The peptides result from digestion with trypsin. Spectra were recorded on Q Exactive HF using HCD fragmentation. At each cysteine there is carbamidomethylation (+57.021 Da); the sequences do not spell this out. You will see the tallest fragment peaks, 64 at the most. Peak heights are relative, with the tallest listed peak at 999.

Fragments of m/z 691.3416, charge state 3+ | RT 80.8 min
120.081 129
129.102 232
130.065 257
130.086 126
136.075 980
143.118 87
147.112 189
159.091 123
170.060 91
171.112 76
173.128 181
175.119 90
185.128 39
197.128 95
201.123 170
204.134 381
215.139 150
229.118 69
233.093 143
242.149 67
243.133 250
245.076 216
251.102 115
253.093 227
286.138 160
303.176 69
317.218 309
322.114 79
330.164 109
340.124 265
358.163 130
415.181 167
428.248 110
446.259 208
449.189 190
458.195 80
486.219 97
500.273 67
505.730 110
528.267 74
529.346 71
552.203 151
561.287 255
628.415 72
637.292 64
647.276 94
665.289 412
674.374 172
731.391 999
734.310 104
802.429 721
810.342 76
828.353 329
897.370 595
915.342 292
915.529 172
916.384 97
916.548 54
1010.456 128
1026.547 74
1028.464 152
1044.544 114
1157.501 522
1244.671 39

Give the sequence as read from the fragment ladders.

The precursor m/z of 691.3416 at charge 3+ translates to a neutral mass of 2071.003 Da.

y fragments, read from the C-terminus, starting with one water and one proton (19.018):
y1 147.112: +128.094 = K
y2 204.134: +57.022 = G
y3 317.218: +113.084 = L/I
y4 446.259: +129.041 = E
y5 561.287: +115.028 = D
y6 674.374: +113.087 = L/I
y7 731.391: +57.017 = G
y8 802.429: +71.038 = A
y10 1044.544: +242.115 = perhaps E + L/I, or N + Q (order unknown)
y12 1244.671: +200.127 = perhaps L/I + S, or T + V (order unknown)
Difference between MH+ and the last y ion: 827.34 = an unread stretch

b ladder (N-terminus first), start = proton (1.007):
b2 253.093: +252.086 = perhaps D + H (order unknown)
b3 340.124: +87.031 = S
b5 552.203: +212.079 = perhaps D + P (order unknown)
b6 665.289: +113.086 = L/I
b7 828.353: +163.064 = Y
b9 1028.464: +200.111 = perhaps L/I + S, or T + V (order unknown)
b10 1157.501: +129.037 = E

From b 1157.501, y 802.429 and the neutral mass: 113.09 = L/I

These steps get as far as [252.086 Da]S[212.079 Da]LY[200.111 Da]ELAGLDELGK, leaving the gaps open. L = Leu or Ile.

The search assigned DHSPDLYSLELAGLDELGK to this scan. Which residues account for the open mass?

252.086 = DH (calculated 252.086)
212.079 = PD (calculated 212.080)
200.111 = SL (calculated 200.116)
Whole peptide: calculated 2071.011 Da, measured 2071.003.

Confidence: 0.99
Peaks accounted for: y(1)-H2O (129.102), y(1)-NH3 (130.086), Imm-Y (136.075), int GL-CO (143.118), y(1) (147.112), int GL (171.112), int SL-CO (173.128), int LA (185.128), int SL (201.123), y(2) (204.134), int LE-CO (215.139), int DL (229.118), int YS-H2O (233.093), int LAG (242.149), int LE (243.133), int DE (245.076), int YS (251.102), b(2) (253.093), int GLD (286.138), y(3) (317.218), b(3)-H2O (322.114), int SLE (330.164), b(3) (340.124), int LDE (358.163), int GLDE (415.181), y(4)-H2O (428.248), y(4) (446.259), b(8)-H2O 2+ (449.189), b(8) 2+ (458.195), b(9)-H2O 2+ (505.730), b(5) (552.203), y(5) (561.287), a(6) (637.292), b(6)-H2O (647.276), b(6) (665.289), y(6) (674.374), y(7) (731.391), y(8) (802.429), b(7)-H2O (810.342), b(7) (828.353), b(8)-H2O (897.370), b(9)-H2O (1010.456), y(10)-H2O (1026.547), b(9) (1028.464), y(10) (1044.544), b(10) (1157.501), y(12) (1244.671)